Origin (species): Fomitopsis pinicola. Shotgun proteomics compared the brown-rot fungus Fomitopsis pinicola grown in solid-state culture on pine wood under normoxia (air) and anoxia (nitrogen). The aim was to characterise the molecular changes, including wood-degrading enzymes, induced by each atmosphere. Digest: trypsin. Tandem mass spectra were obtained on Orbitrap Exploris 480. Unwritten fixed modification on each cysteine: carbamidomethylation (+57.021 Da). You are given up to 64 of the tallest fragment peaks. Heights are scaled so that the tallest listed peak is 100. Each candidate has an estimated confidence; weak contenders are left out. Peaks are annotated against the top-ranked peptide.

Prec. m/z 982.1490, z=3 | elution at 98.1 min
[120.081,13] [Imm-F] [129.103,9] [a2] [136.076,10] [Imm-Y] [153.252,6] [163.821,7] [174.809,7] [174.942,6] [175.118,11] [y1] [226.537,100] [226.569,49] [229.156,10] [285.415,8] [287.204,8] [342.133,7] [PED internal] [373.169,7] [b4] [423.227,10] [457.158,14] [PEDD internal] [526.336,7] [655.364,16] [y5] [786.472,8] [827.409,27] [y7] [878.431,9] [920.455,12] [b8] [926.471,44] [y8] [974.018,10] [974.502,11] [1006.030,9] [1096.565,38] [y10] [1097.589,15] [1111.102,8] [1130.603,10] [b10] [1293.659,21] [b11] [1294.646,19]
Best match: VGTDDYIRPIYPEDDVGIVGDYLGFR
Confidence in the match: 90%
Chemical formula: C134H198N32O43
Calculated mass: 2943.4291 Da
Precursor error: -1.3 ppm
From protein: mRNA-decapping enzyme C-terminal domain-containing protein (FOMPIDRAFT_1168800, S8DRK5)